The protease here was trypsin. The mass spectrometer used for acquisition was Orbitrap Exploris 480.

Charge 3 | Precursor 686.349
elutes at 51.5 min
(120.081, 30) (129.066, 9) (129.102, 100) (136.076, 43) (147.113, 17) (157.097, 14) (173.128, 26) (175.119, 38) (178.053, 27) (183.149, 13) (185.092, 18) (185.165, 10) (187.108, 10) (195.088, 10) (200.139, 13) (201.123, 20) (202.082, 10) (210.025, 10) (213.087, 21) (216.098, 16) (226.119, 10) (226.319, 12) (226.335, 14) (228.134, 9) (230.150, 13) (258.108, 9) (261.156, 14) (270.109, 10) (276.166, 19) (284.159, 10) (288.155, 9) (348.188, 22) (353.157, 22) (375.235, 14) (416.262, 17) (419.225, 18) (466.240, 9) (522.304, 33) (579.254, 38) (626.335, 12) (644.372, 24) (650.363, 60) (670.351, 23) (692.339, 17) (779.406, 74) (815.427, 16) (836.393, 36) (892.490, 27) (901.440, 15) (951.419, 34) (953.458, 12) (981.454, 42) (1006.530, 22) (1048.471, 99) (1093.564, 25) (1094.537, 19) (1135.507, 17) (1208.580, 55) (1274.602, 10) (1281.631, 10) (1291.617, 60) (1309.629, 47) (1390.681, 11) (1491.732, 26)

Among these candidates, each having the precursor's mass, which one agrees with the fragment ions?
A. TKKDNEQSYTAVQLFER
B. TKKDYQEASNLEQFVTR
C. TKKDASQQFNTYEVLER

B, that is, TKKDYQEASNLEQFVTR. Matched b and y ions: 3 for A, 10 for B and 2 for C.

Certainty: high
Explained peaks: immonium F = 120.081; immonium Y = 136.076; y(1) = 175.119; b(4)-18^2 = 228.134; b(2) = 230.150; y(2) = 276.166; y(3) = 375.235; y(4) = 522.304; y(5) = 650.363; y(6) = 779.406; y(7) = 892.490; y(8) = 1006.530; y(9) = 1093.564
Likely co-fragmented peptide: TNHIGHTGYLNTVTVSPDGSLC[Carbamidomethyl]ASGGK (4+, m/z 686.58): y(1) = 147.113; b(2) = 216.098; y(3) = 261.156; y(4) = 348.188; b(3) = 353.157; y(5) = 419.225; b(4) = 466.240; y(6) = 579.254; y(7) = 692.339; y(9) = 836.393; y(10) = 951.419; b(9) = 981.454; y(11) = 1048.471; b(10) = 1094.537; y(12) = 1135.507; b(11) = 1208.580; b(12) = 1309.629